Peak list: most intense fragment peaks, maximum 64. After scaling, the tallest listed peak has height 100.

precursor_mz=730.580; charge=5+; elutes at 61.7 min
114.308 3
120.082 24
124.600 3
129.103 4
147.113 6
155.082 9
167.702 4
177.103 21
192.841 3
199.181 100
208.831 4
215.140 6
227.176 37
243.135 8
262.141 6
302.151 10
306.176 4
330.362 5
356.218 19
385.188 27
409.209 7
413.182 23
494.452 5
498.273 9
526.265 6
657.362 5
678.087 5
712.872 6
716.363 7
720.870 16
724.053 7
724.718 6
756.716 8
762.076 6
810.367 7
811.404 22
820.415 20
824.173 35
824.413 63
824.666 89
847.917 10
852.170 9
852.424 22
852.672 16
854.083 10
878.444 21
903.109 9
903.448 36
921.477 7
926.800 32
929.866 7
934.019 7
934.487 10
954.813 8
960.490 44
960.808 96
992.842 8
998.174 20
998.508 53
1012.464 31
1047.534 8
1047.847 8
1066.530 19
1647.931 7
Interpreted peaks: 147.113 is y1 +K; 262.141 is y2 +D; 409.209 is y3 +F; 810.367 is y7; 1012.464 is y9 +TT; 756.716 is y19³⁺; 854.083 is y21³⁺ +EY; 903.109 is y22³⁺ +F; 926.800 is y23³⁺ +A; 960.490 is y24³⁺ +T; 998.174 is y25³⁺ +L; 227.176 is b2 +LI; 356.218 is b3 +E; 657.362 is b6 +PGF; 129.103 is y1-H2O; 199.181 is a2; 302.151 is internal-PGF; 120.082 is imm. F; 998.508 is y25³⁺ isotope
ID: LIEPGFLTAFEYSEKRKMVFHITTGSQEFDK (90%)
Modifications: none; Chemical formula: C168H254N40O49S; Precursor neutral mass: 3647.864 Da

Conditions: This sample is of Homo sapiens origin. Protease for the digest: trypsin. Fragment ions were generated by HCD.